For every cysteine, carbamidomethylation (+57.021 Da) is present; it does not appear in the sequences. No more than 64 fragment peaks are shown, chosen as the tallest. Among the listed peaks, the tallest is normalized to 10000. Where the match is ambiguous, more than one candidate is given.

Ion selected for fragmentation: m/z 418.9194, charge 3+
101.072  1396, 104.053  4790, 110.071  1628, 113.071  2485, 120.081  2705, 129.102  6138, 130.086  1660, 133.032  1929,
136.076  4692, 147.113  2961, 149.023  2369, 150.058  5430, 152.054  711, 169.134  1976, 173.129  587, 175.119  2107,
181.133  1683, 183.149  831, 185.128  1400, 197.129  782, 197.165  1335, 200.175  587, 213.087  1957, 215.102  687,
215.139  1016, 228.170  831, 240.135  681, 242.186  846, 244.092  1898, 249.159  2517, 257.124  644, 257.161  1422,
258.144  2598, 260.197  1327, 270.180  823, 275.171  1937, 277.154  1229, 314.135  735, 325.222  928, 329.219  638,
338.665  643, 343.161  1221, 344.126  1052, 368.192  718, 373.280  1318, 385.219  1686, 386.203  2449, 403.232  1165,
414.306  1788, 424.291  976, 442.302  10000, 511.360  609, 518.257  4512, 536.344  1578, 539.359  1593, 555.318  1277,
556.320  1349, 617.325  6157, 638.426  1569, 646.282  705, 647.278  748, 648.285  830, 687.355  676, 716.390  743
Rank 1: KVTLPVVDQQK, 99%
Modified residues: none
Elemental formula: C56H99N15O17
Calculated monoisotopic mass: 1253.7343 Da
Intensity explained: 48%
Bonds covered: 9 of 10
From protein: Coagulation factor IX (FA9, C0HAI5)
Taxon: Salmo salar
Order not fixed by the main ion series: K1-V2
Interpreted peaks: 147.113 (y1), 275.171 (y2), 403.232 (y3), 518.257 (y4), 617.325 (y5), 716.390 (y6), 228.170 (b2), 329.219 (b3), 442.302 (b4), 539.359 (b5), 270.180 (b5++), 638.426 (b6), 129.102 (y1-H2O), 130.086 (y1-NH3), 257.161 (y2-H2O), 258.144 (y2-NH3), 385.219 (y3-H2O), 386.203 (y3-NH3), 555.318 (y10-NH3++), 424.291 (b4-H2O), 200.175 (a2), 414.306 (a4), 511.360 (a5), 343.161 (internal-VDQ), 101.072 (imm Q)

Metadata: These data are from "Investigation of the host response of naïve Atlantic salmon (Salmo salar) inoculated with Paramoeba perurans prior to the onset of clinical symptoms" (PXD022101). In terms of species, the sample is from Salmo salar. The sample: material: blood serum. Cleavage enzyme: trypsin. Tandem mass spectra were obtained on Q Exactive by means of HCD fragmentation.